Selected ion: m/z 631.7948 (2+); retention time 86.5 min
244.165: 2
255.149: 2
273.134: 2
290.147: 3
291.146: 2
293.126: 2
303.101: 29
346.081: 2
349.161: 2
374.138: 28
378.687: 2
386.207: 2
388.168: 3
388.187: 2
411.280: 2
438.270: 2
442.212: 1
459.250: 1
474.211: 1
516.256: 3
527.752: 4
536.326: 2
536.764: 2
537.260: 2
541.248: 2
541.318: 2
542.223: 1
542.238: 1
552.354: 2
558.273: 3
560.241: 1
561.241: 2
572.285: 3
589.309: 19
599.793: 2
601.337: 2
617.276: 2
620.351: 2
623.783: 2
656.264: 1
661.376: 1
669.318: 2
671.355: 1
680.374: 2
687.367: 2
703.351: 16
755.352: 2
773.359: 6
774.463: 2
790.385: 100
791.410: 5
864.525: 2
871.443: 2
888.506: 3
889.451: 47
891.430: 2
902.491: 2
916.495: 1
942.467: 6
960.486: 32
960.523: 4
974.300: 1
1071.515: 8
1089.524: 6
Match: [+42.0106]-MEAVSNWLDR
Reliability: 0.99
Mods: acetylation on the N-terminus; Chemical formula: C54H83N15O18S; Monoisotopic mass: 1261.5761 Da; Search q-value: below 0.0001
What each peak is:
- y2, 290.147
- b2, 303.101
- b3, 374.138
- y3-NH3, 386.207
- b5-H2O, 542.223
- b5, 560.241
- y4-NH3, 572.285
- y4, 589.309
- b6-H2O, 656.264
- y5, 703.351
- y6-NH3, 773.359
- y6, 790.385
- y7-H2O, 871.443
- y7, 889.451
- y8, 960.486
- y9-H2O, 1071.515
- y9, 1089.524

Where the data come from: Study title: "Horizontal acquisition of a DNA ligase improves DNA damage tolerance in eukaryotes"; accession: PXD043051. The specimen is from Adineta vaga. The sample: material: whole animal soluble protein extract. Digest: trypsin. Spectra from timsTOF Pro.